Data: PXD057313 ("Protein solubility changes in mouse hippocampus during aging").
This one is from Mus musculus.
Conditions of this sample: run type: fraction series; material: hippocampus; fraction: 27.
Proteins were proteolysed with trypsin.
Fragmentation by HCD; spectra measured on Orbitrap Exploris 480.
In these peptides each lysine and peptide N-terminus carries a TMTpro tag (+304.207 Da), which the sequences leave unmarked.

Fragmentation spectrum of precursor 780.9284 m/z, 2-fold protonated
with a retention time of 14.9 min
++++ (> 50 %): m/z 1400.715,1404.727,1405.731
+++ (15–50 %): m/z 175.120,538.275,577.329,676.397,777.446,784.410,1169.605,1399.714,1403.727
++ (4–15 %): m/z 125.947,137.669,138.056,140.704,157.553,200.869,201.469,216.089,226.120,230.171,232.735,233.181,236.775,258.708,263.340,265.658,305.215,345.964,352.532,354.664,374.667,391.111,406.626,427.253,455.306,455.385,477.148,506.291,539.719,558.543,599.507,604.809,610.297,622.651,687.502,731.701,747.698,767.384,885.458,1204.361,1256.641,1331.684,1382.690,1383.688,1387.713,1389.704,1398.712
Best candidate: SGGAVTPQQQQR
Reliability: 0.99
Molecular formula: C58[13C]7H110N20[15N]2O22
Calculated monoisotopic mass: 1559.8341 Da
Precursor error: +5.2 ppm
Cleavages seen: 6 of 11
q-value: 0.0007
Source protein: Adenylate cyclase type 5 (Adcy5, P84309)
Location: 57-68
Species: Mus musculus
Measured neutral mass: 1559.842 Da
Labelled peaks:
ion	m/z
y1+	175.120
y6+	784.410
y7+	885.458
y11+	1169.605
b3+	506.291
b4+	577.329
b5+	676.397
b6+	777.446
y6-NH3+	767.384
internal PQQQQ	610.297
whole tag	305.215